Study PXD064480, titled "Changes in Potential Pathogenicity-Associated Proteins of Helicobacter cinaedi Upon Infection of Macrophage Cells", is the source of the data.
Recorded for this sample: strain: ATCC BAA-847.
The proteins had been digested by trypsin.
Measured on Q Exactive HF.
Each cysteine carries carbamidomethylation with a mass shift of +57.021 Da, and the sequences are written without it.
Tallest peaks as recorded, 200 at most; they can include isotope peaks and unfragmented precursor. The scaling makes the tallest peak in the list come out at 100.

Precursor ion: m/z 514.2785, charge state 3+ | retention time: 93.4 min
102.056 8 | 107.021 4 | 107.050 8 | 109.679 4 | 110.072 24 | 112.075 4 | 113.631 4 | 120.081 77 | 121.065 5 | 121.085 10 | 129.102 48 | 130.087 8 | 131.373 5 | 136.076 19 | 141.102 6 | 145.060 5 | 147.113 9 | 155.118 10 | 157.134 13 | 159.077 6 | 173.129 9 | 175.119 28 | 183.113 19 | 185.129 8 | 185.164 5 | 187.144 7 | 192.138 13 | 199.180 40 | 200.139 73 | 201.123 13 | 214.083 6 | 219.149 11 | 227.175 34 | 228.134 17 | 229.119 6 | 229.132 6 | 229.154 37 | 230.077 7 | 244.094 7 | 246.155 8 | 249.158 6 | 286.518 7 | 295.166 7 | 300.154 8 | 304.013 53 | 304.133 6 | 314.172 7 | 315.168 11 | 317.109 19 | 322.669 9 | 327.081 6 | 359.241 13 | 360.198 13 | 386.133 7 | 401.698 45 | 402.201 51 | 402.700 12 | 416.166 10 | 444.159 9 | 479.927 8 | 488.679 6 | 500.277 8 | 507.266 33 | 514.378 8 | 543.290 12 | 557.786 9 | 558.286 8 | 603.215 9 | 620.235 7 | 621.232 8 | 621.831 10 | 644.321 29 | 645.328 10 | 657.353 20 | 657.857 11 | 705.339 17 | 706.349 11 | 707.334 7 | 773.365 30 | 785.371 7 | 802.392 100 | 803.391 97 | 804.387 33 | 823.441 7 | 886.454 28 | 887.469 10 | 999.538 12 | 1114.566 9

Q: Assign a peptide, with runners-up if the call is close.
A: NIAKDILEHFNAR
Posterior probability: 99%

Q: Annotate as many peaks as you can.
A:
ion	m/z
immonium F	120.081
a2	200.139
y4	507.266
y6	773.365
y5	644.321
y7	886.454
y1	175.119
immonium H	110.072
y11(2+)	657.353
b2	228.134
y3	360.198
y8	999.538
int. AKD	315.168
y11(2+) 13C	657.857
y5 13C	645.328
immonium F 13C	121.085
y10(2+)	621.831
y9	1114.566
y9(2+)	557.786
y5(2+)	322.669
y8(2+)	500.277
immonium E	102.056
y9(2+) 13C	558.286
y2	246.155
y2-NH3	229.132

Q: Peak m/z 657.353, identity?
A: The peak at m/z 657.353 is assigned to y11(2+), which represents the last 11 residues (AKDILEHFNAR), charge 2+.

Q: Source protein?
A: Type I restriction enzyme endonuclease subunit (hsdR, A0AAI8QI75), residues 531 to 543.